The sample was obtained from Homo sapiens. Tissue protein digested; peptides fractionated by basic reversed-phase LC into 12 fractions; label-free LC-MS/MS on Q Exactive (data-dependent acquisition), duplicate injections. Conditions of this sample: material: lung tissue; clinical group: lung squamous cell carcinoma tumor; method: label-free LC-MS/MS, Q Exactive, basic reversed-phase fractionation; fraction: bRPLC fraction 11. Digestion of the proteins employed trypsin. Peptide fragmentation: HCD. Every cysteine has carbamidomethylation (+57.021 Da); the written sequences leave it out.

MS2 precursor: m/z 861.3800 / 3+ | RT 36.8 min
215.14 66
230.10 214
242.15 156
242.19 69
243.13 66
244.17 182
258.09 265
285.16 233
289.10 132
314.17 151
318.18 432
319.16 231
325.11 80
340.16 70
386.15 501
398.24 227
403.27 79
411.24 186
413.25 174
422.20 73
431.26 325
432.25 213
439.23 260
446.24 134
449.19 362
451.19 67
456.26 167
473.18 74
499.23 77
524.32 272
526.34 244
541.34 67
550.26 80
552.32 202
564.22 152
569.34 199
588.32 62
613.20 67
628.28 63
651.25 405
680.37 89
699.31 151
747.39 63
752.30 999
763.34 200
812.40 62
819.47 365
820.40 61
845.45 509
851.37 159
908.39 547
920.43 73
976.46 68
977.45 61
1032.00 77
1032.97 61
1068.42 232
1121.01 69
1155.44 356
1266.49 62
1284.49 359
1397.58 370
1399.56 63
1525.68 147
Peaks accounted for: 449.19 is y3; 564.22 is y4; 651.25 is y5; 752.30 is y6; 851.37 is y7; 908.39 is y8; 1068.42 is y9; 1155.44 is y10; 1284.49 is y11; 1397.58 is y12; 1525.68 is y13; 763.34 is y13^2; 976.46 is y17^2; 1266.49 is y11-H2O; 325.11 is b3-H2O; 613.20 is b5-H2O; 314.17 is internal LEA; 386.15 is internal PCQ; 473.18 is internal SPCQ; 499.23 is internal PCQL; 628.28 is internal PCQLE; 699.31 is internal PCQLEA
ID: (carb)-DSPCQLEALKLESCGVTSDNCR (confidence 99%)
Monoisotopic mass: 2581.1207 Da
Precursor mass error: -1.0 ppm
Intensity explained: 45%
Cleavages seen: 12 of 21
Source protein: Ribonuclease inhibitor (RNH1, P13489)
Protein's organism: Homo sapiens
Order not shown by the fragments: D1-Q5, L6-L9, N20-R22